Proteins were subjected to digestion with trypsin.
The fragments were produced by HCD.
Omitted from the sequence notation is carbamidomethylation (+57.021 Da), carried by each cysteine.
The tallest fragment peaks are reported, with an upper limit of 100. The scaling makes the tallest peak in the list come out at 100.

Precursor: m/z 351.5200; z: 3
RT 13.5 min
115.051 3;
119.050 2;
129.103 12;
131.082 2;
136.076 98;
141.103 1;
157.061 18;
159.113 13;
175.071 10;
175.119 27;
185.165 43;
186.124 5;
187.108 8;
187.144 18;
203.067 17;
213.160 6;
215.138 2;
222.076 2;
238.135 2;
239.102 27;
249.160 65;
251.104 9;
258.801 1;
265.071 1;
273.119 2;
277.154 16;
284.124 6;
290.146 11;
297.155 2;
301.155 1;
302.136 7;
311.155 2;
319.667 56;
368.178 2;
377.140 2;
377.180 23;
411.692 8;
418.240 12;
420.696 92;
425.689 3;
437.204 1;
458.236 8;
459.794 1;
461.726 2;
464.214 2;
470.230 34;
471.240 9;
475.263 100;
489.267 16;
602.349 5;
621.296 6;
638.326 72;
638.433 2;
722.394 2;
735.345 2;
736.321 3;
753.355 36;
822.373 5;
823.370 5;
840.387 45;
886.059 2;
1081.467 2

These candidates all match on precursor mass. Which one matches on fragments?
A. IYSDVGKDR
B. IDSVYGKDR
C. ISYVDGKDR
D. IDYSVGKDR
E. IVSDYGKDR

Best fit: E

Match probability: 0.90
Matched peaks: 175.119 (y1), 290.146 (y2), 418.240 (y3), 475.263 (y4), 238.135 (y4^2), 638.326 (y5), 319.667 (y5^2), 753.355 (y6), 377.180 (y6^2), 840.387 (y7), 420.696 (y7^2), 470.230 (y8^2), 213.160 (b2), 273.119 (y2-NH3), 458.236 (y4-NH3), 621.296 (y5-NH3), 311.155 (y5-NH3^2), 735.345 (y6-H2O), 736.321 (y6-NH3), 368.178 (y6-H2O^2), 822.373 (y7-H2O), 411.692 (y7-H2O^2), 185.165 (a2), 159.113 (int(VS-CO)), 175.071 (int(SD-CO)), 186.124 (int(GK)), 187.108 (int(VS)), 203.067 (int(SD)), 284.124 (int(VSD-H2O)), 302.136 (int(VSD)), 464.214 (int(DYGK)), 136.076 (Imm-Y), 823.370 (y7-H2O+i)